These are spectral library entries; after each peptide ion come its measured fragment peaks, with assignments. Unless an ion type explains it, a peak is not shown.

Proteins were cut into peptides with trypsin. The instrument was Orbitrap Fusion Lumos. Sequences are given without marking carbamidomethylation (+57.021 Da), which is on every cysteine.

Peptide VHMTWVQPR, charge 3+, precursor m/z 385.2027
mz[101.071]=14 = imm. Q
mz[104.052]=3 = imm. M
mz[110.071]=51 = imm. H
mz[112.087]=5 = imm. R-NH3
mz[136.589]=5 = y2^2+
mz[157.108]=3 = y1-H2O
mz[158.092]=14 = y1-NH3
mz[159.091]=47 = imm. W
mz[175.119]=100 = y1
mz[192.104]=3 = y3-NH3^2+
mz[209.139]=10 = a2
mz[228.134]=3 = internal VQ
mz[233.094]=3 = internal MT
mz[237.134]=60 = b2
mz[254.160]=6 = y2-H2O
mz[255.144]=22 = y2-NH3
mz[269.104]=19 = internal HM
mz[272.171]=92 = y2
mz[368.174]=44 = b3
mz[370.156]=9 = internal HMT
mz[382.221]=17 = y3-H2O
mz[383.202]=40 = y3-NH3
mz[400.229]=71 = y3
mz[419.176]=4 = internal MTW
mz[451.211]=28 = b4-H2O
mz[469.220]=20 = b4
mz[499.297]=41 = y4
mz[627.308]=18 = a5
mz[637.289]=11 = b5-H2O
mz[655.300]=12 = b5
Confidence: very high

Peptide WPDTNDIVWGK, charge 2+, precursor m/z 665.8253
mz[129.102]=17 = y1-H2O
mz[130.086]=7 = y1-NH3
mz[147.113]=18 = y1
mz[159.092]=96 = imm. W
mz[185.092]=6 = internal PD-CO
mz[186.125]=7 = y2-H2O
mz[201.123]=8 = internal DI-CO
mz[204.134]=47 = y2
mz[213.087]=10 = internal PD
mz[229.118]=6 = internal DI
mz[256.144]=6 = a2
mz[314.135]=7 = internal PDT
mz[331.123]=10 = internal DTN
mz[343.162]=5 = internal NDI
mz[373.184]=6 = y3-NH3
mz[390.213]=76 = y3
mz[428.176]=5 = internal PDTN
mz[442.228]=6 = internal NDIV
mz[444.209]=4 = internal TNDI
mz[446.148]=5 = internal DTND
mz[489.281]=36 = y4
mz[543.200]=23 = internal PDTND
mz[602.362]=8 = y5
mz[656.284]=13 = internal PDTNDI
mz[712.251]=14 = b6-NH3
mz[717.393]=11 = y6
mz[729.283]=6 = b6
mz[825.335]=5 = b7-NH3
mz[831.435]=14 = y7
mz[842.371]=5 = b7
mz[932.483]=35 = y8
mz[941.435]=4 = b8
mz[942.434]=4 = b8 13C
mz[1047.510]=36 = y9
mz[1126.548]=11 = y10-H2O
mz[1144.561]=100 = y10
Confidence: very high

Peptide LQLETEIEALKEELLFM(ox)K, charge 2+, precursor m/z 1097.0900
mz[120.081]=5 = imm. F
mz[129.102]=10 = y1-H2O
mz[147.113]=6 = y1
mz[214.155]=7 = a2
mz[225.123]=22 = b2-NH3
mz[230.150]=13 = y2-CH4SO
mz[242.150]=100 = b2
mz[294.148]=26 = y2
mz[314.171]=6 = internal IEA
mz[326.170]=13 = internal LET-H2O
mz[342.129]=6 = internal ETE-H2O
mz[344.181]=13 = internal LET
mz[353.181]=5 = internal QLE-H2O
mz[354.165]=6 = internal EIE-H2O
mz[355.233]=23 = b3
mz[360.140]=6 = internal ETE
mz[371.190]=10 = internal QLE
mz[372.176]=7 = internal EIE
mz[377.218]=18 = y3-CH4SO
mz[441.214]=25 = y3
mz[467.249]=5 = b4-NH3
mz[473.224]=14 = internal LETE
mz[484.276]=9 = b4
mz[490.303]=9 = y4-CH4SO
mz[500.275]=6 = internal LKEE
mz[554.297]=13 = y4
mz[568.300]=8 = b5-NH3
mz[667.385]=8 = y5
mz[696.350]=13 = b6-H2O
mz[714.361]=15 = b6
mz[732.426]=8 = y6-CH4SO
mz[796.425]=5 = y6
mz[827.451]=5 = b7
mz[861.470]=12 = y7-CH4SO
mz[925.469]=6 = y7
mz[956.499]=4 = b8
mz[989.566]=15 = y8-CH4SO
mz[1053.563]=16 = y8
mz[1102.647]=10 = y9-CH4SO
mz[1140.613]=5 = b10
mz[1166.643]=10 = y9
mz[1173.690]=15 = y10-CH4SO
mz[1237.689]=9 = y10
mz[1302.727]=19 = y11-CH4SO
mz[1366.724]=12 = y11
mz[1397.748]=6 = b12
mz[1415.818]=6 = y12-CH4SO
mz[1479.813]=6 = y12
mz[1544.863]=7 = y13-CH4SO
mz[1645.897]=9 = y14-CH4SO
mz[1952.013]=5 = y16
Confidence: very high

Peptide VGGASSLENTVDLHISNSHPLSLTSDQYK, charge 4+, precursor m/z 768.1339
mz[101.071]=5 = imm. Q
mz[110.071]=23 = imm. H
mz[129.102]=17 = a2
mz[130.086]=5 = y1-NH3
mz[136.076]=9 = imm. Y
mz[147.113]=10 = y1
mz[157.097]=26 = b2
mz[173.128]=15 = internal SL-CO
mz[183.113]=5 = internal SL-H2O
mz[183.149]=11 = internal PL-CO
mz[186.087]=9 = internal GGA
mz[198.087]=4 = internal NT-H2O
mz[201.123]=8 = internal SL
mz[211.144]=5 = internal PL
mz[214.119]=46 = b3
mz[216.098]=9 = internal NT
mz[243.134]=6 = internal LE
mz[251.150]=8 = internal LH
mz[257.161]=25 = a4
mz[273.119]=9 = internal GGAS
mz[285.156]=11 = b4
mz[298.175]=5 = internal PLS
mz[310.176]=15 = y2
mz[354.178]=5 = b5-H2O
mz[366.177]=9 = internal DLH
mz[421.208]=10 = y3-NH3
mz[438.238]=12 = y3
mz[553.262]=5 = y4
mz[640.294]=14 = y5
mz[741.341]=22 = y6
mz[854.424]=11 = y7
mz[941.457]=41 = y8
mz[1054.540]=14 = y9
mz[1151.594]=100 = y10
mz[1176.587]=5 = y21-NH3^2+
mz[1185.099]=7 = y21^2+
mz[1270.631]=7 = y11-H2O
mz[1288.648]=10 = y11
mz[1375.688]=6 = y12
mz[1576.763]=37 = y14
mz[1689.844]=31 = y15
mz[1809.880]=8 = y16-NH3
mz[1826.902]=46 = y16
mz[1939.986]=35 = y17
mz[2037.996]=7 = y18-NH3
mz[2055.013]=43 = y18
mz[2154.078]=4 = y19
mz[2237.114]=8 = y20-H2O
mz[2255.128]=18 = y20
mz[2351.149]=10 = y21-H2O
mz[2369.173]=17 = y21
mz[2480.202]=39 = y22-H2O
mz[2498.218]=39 = y22
mz[2611.304]=17 = y23
mz[2698.322]=4 = y24
mz[2953.434]=4 = y28-NH3
Confidence: very high

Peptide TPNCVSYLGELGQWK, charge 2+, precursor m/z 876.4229
mz[129.102]=8 = y1-H2O
mz[130.086]=7 = y1-NH3
mz[147.113]=14 = y1
mz[159.091]=25 = imm. W
mz[171.113]=33 = a2
mz[184.108]=5 = internal PN-CO
mz[186.087]=7 = internal GQ
mz[199.107]=32 = b2
mz[212.103]=25 = internal PN
mz[275.080]=20 = internal NC
mz[295.139]=9 = b3-H2O
mz[299.171]=16 = internal LGQ
mz[300.154]=10 = internal LGE
mz[313.150]=11 = b3
mz[333.192]=48 = y2
mz[372.132]=36 = internal PNC
mz[374.149]=8 = internal NCV
mz[444.223]=12 = y3-NH3
mz[445.185]=18 = a4
mz[461.250]=10 = y3
mz[471.202]=16 = internal PNCV
mz[473.180]=33 = b4
mz[501.248]=7 = y4-NH3
mz[518.272]=52 = y4
mz[544.254]=11 = a5
mz[554.240]=5 = b5-H2O
mz[558.234]=5 = internal PNCVS
mz[572.247]=12 = b5
mz[631.357]=41 = y5
mz[760.405]=8 = y6
mz[800.400]=5 = y7-NH3
mz[804.331]=7 = b7-H2O
mz[817.419]=79 = y7
mz[822.348]=4 = b7
mz[930.503]=46 = y8
mz[1093.565]=33 = y9
mz[1121.495]=7 = b10
mz[1162.580]=12 = y10-H2O
mz[1180.598]=100 = y10
mz[1279.663]=30 = y11
mz[1439.701]=12 = y12
mz[1553.738]=9 = y13
mz[1650.796]=9 = y14
mz[1751.847]=9 = parent
Confidence: very high

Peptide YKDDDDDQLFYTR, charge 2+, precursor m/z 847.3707
mz[101.107]=1 = imm. K
mz[136.076]=25 = imm. Y
mz[158.093]=2 = y1-NH3
mz[175.119]=14 = y1
mz[231.062]=2 = internal DD
mz[244.094]=2 = internal DQ
mz[244.129]=3 = internal KD
mz[259.139]=4 = y2-NH3
mz[275.138]=9 = b2-NH3
mz[276.167]=9 = y2
mz[292.165]=14 = b2
mz[346.088]=3 = internal DDD
mz[357.176]=2 = internal DQL
mz[407.192]=10 = b3
mz[422.204]=5 = y3-NH3
mz[439.229]=21 = y3
mz[461.113]=2 = internal DDDD
mz[474.180]=2 = internal KDDD
mz[522.217]=4 = b4
mz[569.267]=2 = y4-NH3
mz[586.299]=26 = y4
mz[637.245]=3 = b5
mz[699.381]=15 = y5
mz[752.275]=3 = b6
mz[756.833]=2 = y12-H2O^2+
mz[809.424]=2 = y6-H2O
mz[810.414]=8 = y6-NH3
mz[827.440]=45 = y6
mz[867.300]=3 = b7
mz[942.467]=31 = y7
mz[995.359]=2 = b8
mz[1039.484]=4 = y8-H2O
mz[1057.493]=31 = y8
mz[1108.446]=2 = b9
mz[1172.520]=29 = y9
mz[1255.505]=2 = b10
mz[1270.515]=2 = y10-NH3
mz[1287.545]=34 = y10
mz[1384.555]=9 = y11-H2O
mz[1402.573]=100 = y11
mz[1513.647]=6 = y12-NH3
mz[1530.668]=34 = y12
Confidence: very high